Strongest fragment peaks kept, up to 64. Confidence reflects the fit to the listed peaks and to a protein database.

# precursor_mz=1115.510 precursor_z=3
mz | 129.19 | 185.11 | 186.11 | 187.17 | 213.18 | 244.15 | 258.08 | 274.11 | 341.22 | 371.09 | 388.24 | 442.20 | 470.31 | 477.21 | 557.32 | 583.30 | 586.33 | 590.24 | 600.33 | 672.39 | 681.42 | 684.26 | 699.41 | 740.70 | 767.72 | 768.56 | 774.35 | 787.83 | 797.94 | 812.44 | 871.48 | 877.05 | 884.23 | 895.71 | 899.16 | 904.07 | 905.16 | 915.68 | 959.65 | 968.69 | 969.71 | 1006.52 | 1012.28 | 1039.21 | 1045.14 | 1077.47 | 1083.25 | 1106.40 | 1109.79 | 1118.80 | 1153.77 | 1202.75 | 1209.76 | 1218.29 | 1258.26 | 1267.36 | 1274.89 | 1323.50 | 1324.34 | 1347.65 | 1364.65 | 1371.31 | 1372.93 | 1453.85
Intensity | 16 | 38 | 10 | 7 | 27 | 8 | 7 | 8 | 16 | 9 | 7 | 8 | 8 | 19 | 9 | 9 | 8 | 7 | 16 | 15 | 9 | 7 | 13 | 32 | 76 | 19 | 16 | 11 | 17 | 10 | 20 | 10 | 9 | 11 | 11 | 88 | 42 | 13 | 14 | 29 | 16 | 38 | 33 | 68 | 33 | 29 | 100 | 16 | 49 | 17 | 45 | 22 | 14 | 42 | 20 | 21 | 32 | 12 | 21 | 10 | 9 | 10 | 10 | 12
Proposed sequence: IVQGSDVLEADS[+79.9663]DEPDDHRVSEPLAISNEK
Confidence: strong
Lower-ranked matches: none in contention
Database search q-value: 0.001 | Protein: Probable helicase senataxin (Setx, A2AKX3) | Position in protein: 1365-1394 | Neutral mass: 3343.508 Da | Order not shown by the fragments: I1-V2, G4-D6, A10-S12, P15-D16, D17-E22, L24-A25, S27-K30
Fragment assignments:
* 477.21 = y(4)
* 590.24 = y(5)
* 774.35 = y(7)
* 871.48 = y(8)
* 797.94 = y(14)^2
* 904.07 = y(16)^2
* 968.69 = y(17)^2
* 684.26 = y(18)^3
* 1202.75 = y(21)^2
* 1267.36 = y(22)^2
* 1323.50 = y(23)^2
* 1372.93 = y(24)^2
* 1045.14 = y(28)^3
* 213.18 = b(2)
* 341.22 = b(3)
* 600.33 = b(6)
* 699.41 = b(7)
* 812.44 = b(8)
* 258.08 = y(2)-H2O
* 959.65 = y(17)-H2O^2
* 1153.77 = y(21)-H3PO4^2
* 1218.29 = y(22)-H3PO4^2
* 1258.26 = y(22)-H2O^2
* 1274.89 = y(23)-H3PO4^2
* 1453.85 = y(27)-H3PO4^2
* 583.30 = b(6)-NH3
* 681.42 = b(7)-H2O
* 884.23 = b(17)-H3PO4^2
* 185.11 = a(2)
* 895.71 = b(24)^3 or y(16)-NH3^2
* 1012.28 = b(10) or y(28)-H3PO4^3
* 1083.25 = precursor-H3PO4^3

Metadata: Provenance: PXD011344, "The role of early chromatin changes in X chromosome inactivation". Sample: Mus musculus. The sample: strain: TX1072 female embryonic stem cell line or derived clone; material: embryonic stem cell nuclear extract; extract: anti-FLAG immunoprecipitation, on-bead digest. The digesting enzyme was trypsin. Instrument: Orbitrap Fusion; fragmentation: HCD. Fragment masses are of low resolution, good to about 0.5 m/z.